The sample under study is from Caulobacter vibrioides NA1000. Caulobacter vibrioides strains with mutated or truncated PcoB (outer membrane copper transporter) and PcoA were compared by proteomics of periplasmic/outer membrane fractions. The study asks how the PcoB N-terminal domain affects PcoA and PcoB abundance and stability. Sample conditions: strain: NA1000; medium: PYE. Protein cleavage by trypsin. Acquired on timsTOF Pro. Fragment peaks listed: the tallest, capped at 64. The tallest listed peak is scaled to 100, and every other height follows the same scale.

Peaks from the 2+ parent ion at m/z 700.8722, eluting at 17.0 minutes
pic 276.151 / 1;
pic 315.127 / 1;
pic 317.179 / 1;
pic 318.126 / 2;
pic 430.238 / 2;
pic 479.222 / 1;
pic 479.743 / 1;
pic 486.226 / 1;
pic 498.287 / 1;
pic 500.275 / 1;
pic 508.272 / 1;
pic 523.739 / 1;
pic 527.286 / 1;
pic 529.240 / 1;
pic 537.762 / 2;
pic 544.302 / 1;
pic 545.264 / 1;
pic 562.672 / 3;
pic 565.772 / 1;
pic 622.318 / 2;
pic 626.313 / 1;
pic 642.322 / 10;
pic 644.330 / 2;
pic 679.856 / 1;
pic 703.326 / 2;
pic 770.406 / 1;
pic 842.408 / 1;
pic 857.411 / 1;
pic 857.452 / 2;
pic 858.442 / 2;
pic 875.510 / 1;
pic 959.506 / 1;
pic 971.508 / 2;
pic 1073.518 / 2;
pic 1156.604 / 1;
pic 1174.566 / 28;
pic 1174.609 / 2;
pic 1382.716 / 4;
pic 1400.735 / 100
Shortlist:
1. IITDTSKPDGTPR (0.99)
Molecular formula: C59H101N17O22; Calculated monoisotopic mass: 1399.7307 Da; Explained intensity: 81%; Backbone bonds with an ion: 9 of 12; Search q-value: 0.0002; Protein: GDP-L-fucose synthase (fcl, A0A0H3C5H3); Species: Caulobacter vibrioides; Precursor neutral mass: 1399.730 Da; Residues whose order the peaks leave open: G10-R13
Matched peaks: 430.238 is y4, 545.264 is y5, 642.322 is y6, 770.406 is y7, 857.452 is y8, 479.743 is y9(2+), 1073.518 is y10, 1174.566 is y11, 644.330 is y12(2+), 544.302 is b5, 971.508 is b9, 1400.735 is precursor, 317.179 is internal-TSK, 318.126 is internal-TDT